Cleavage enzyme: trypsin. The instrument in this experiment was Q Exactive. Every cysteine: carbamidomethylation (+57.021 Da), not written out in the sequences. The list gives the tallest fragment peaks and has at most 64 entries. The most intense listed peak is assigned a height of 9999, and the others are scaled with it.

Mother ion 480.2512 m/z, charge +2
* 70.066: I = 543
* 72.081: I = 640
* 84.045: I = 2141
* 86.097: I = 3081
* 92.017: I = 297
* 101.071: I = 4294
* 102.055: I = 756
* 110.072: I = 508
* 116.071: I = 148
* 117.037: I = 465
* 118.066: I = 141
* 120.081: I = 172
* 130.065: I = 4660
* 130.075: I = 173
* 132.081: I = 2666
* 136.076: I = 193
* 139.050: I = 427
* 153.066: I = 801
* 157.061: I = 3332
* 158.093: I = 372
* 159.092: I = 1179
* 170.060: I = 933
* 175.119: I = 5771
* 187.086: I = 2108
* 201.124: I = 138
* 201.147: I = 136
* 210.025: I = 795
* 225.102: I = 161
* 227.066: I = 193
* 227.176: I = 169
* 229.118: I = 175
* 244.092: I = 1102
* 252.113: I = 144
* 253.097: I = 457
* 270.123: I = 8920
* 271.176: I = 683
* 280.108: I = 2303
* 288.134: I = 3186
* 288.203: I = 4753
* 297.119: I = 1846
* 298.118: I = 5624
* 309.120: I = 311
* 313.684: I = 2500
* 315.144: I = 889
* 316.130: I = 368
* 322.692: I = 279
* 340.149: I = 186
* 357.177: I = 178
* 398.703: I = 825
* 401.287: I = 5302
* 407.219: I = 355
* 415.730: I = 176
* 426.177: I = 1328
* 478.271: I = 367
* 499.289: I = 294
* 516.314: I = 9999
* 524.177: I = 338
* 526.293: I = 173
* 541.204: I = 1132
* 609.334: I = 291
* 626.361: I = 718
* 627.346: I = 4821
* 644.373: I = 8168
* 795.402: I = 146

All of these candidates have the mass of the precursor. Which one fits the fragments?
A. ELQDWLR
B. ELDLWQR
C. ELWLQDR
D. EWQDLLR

The answer is D. Match counts for b and y ions: 3 for A, 2 for B, 2 for C and 8 for D.

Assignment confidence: almost certain
Explained peaks:
516.314,y4
644.373,y5
175.119,y1
298.118,b2-H2O
401.287,y3
627.346,y5-NH3
288.203,y2
101.071,immonium Q
288.134,a2
86.097,immonium L/I
313.684,y5-H2O++
84.045,immonium E-H2O
426.177,b3-H2O
159.092,immonium W
541.204,b4-H2O
244.092,internal-QD
315.144,internal-WQ
102.055,a1
626.361,y5-H2O
271.176,y2-NH3
158.093,y1-NH3
316.130,b2
407.219,y6-NH3++
499.289,y4-NH3
322.692,y5++
357.177,internal-QDL
415.730,y6++
229.118,internal-DL
227.176,internal-LL
201.124,internal-DL-CO